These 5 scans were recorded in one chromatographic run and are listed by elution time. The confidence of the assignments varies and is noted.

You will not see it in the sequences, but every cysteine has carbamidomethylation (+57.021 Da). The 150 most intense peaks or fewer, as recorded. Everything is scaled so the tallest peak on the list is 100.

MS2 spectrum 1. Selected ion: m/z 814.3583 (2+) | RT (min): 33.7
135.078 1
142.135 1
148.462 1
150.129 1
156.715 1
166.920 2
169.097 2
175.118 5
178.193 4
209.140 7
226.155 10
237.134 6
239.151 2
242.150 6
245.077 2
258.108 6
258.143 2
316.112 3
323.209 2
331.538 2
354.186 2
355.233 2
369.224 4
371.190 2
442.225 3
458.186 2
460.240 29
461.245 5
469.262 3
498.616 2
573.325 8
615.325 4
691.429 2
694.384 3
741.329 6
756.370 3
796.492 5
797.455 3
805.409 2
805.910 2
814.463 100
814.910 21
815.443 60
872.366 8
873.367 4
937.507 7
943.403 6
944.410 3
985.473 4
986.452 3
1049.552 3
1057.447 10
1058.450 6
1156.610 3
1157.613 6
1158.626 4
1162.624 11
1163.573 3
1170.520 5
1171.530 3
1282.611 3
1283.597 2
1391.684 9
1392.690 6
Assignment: AADEALNAMTSN[Ammonia-loss]GSHR (outside chance)
Identified fragments:
- y1, 175.118
- b3, 258.108
- internal ADE, 316.112
- b5, 458.186
- y7, 741.329
- y8, 872.366
- y8+i, 873.367
- y9, 943.403
- y9+i, 944.410
- y10, 1057.447
- y10+i, 1058.450
- y11, 1170.520
- y11+i, 1171.530

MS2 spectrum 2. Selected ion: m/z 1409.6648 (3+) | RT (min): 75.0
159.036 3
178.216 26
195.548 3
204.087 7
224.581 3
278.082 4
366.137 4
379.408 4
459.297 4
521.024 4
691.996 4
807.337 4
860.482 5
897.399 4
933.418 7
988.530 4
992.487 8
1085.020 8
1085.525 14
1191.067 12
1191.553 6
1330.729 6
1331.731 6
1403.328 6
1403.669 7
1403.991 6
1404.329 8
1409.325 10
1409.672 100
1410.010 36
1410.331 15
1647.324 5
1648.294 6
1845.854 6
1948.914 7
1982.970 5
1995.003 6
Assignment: ATEQHHTQPVLESNLCPDWPSHSEDASALQGGTSVAQIK as its M+1 isotope (uncertain)
Identified fragments:
- y4, 459.297
- y9, 860.482
- b8, 933.418
- y10, 988.530
- y21^2, 1085.020
- y21^2+i, 1085.525
- y23^2, 1191.067
- y14, 1330.729
- y14+i, 1331.731
- precursor-H2O^3, 1403.328
- precursor-H2O^3+i, 1403.669
- precursor^3, 1409.325
- b16, 1845.854
- y20, 1982.970

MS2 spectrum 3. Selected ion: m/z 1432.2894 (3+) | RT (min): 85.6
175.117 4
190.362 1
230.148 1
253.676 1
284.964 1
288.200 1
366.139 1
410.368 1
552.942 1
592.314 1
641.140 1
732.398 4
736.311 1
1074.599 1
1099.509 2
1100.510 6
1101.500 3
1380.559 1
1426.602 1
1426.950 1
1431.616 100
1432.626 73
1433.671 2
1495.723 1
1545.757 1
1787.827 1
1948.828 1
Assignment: TKLECESACTEAYSQSDEQYACHLGCQNQLPFAELR as its M+1 isotope (uncertain)
Identified fragments:
- y1, 175.117
- b2, 230.148
- y2, 288.200
- y6, 732.398
- b12, 1380.559
- y13, 1545.757

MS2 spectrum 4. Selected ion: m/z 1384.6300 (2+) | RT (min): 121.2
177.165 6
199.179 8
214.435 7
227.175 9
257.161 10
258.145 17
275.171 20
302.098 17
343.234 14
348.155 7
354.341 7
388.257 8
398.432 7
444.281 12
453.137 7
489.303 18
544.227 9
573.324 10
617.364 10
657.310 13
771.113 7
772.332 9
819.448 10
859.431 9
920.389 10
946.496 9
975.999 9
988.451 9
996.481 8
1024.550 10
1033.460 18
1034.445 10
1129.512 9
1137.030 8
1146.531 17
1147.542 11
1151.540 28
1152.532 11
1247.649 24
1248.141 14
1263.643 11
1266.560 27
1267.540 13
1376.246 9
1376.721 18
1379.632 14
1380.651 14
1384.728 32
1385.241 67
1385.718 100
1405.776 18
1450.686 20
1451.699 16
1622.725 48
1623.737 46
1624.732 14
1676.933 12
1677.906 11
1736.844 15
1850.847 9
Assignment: LLEDGEDFNLGDALDSSNS[Formyl]MQTIQK (outside chance); LLEDGEDFNLGDALDS[Formyl]SNSMQTIQK (outside chance); LLEDGEDFNLGDALDSS[Formyl]NSMQTIQK (outside chance)
The site of the modification is ambiguous.
Identified fragments (top candidate):
- a2, 199.179
- b2, 227.175
- y2-H2O, 257.161
- y2-NH3, 258.145
- y2, 275.171
- internal EDG, 302.098
- y3, 388.257
- y4, 489.303
- y5, 617.364
- b6, 657.310
- b7, 772.332
- b9, 1033.460
- b10-NH3, 1129.512
- b10, 1146.531
- b10+i, 1147.542
- y10, 1151.540
- y11, 1266.560
- y12, 1379.632
- y13, 1450.686
- y13+i, 1451.699
- y15, 1622.725
- y15+i, 1623.737
- y15+2i, 1624.732

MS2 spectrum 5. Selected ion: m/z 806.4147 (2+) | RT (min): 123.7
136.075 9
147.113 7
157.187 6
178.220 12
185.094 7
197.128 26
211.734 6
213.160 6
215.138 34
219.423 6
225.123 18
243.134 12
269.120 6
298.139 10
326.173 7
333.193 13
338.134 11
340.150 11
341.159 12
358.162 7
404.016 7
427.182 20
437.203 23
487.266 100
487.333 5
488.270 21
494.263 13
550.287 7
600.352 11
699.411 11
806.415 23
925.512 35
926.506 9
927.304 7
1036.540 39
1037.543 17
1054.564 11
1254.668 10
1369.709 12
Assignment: ELDSIT[Formyl]PEVLPGWK (probable)
Identified fragments:
- y1, 147.113
- internal VL, 213.160
- a2, 215.138
- b2-H2O, 225.123
- b2, 243.134
- internal PEV, 326.173
- y2, 333.193
- b3-H2O, 340.150
- internal PGW, 341.159
- b3, 358.162
- b4-H2O, 427.182
- y4, 487.266
- y4+i, 488.270
- y5, 600.352
- y6, 699.411
- precursor^2, 806.415
- y8, 925.512
- y9-H2O, 1036.540
- y9-H2O+i, 1037.543
- y9, 1054.564
- y11, 1254.668
- y12, 1369.709

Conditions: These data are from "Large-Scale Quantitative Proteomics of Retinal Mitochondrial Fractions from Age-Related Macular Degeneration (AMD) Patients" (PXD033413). Species: Homo sapiens. Conditions of this sample: material: retinal pigment epithelium, organelle-enriched fraction; clinical group: early AMD (Minnesota Grading System stage 2). Proteins were digested with trypsin. MS instrument: Orbitrap Fusion Lumos.